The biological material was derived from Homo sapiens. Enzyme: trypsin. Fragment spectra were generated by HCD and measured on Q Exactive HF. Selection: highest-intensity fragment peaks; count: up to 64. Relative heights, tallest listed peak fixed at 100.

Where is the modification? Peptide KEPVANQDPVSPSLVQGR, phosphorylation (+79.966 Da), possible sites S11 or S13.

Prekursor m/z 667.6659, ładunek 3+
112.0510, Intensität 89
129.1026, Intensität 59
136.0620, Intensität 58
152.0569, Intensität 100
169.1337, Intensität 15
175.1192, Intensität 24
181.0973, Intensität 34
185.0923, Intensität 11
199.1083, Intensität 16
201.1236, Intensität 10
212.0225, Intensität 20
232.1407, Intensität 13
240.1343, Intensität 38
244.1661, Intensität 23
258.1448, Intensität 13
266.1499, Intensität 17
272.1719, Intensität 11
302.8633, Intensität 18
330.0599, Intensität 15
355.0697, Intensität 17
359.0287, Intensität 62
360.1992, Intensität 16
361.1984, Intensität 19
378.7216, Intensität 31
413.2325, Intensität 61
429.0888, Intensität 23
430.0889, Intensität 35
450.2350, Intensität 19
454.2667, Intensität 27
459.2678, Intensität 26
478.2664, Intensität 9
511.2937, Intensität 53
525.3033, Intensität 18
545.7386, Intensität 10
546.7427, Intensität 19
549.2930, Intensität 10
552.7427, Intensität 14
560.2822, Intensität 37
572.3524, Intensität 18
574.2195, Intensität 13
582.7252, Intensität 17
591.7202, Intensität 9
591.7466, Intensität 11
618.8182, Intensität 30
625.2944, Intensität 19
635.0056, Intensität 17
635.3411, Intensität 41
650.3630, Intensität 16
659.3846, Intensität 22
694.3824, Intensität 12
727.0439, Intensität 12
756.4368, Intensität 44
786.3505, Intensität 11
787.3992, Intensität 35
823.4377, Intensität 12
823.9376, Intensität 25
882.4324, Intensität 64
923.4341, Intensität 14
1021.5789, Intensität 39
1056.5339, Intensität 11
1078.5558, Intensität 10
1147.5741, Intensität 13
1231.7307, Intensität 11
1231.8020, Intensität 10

Agreement with y7 2+ at 378.7216, y6 at 659.3846 and y7 at 756.4368 is found for S11 but not for S13. It is on S11, making the peptide KEPVANQDPVS(+79.97)PSLVQGR.

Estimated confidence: secure
Fragment annotation:
b8	882.4324
y8-H3PO4 2+	413.2325
y10-H3PO4 2+	511.2937
y7	756.4368
y10-H3PO4	1021.5789
b2-H2O	240.1343
y10 2+	560.2822
y7 2+	378.7216
b4	454.2667
y4	459.2678
y1	175.1192
y6	659.3846
int(PVANQD)	625.2944
b5	525.3033
y5	572.3524
parent-H3PO4 3+	635.0056
y3	360.1992
y8	923.4341
b11-H3PO4	1147.5741
b2	258.1448
y2	232.1407
y16-H3PO4 2+	823.4377
b10	1078.5558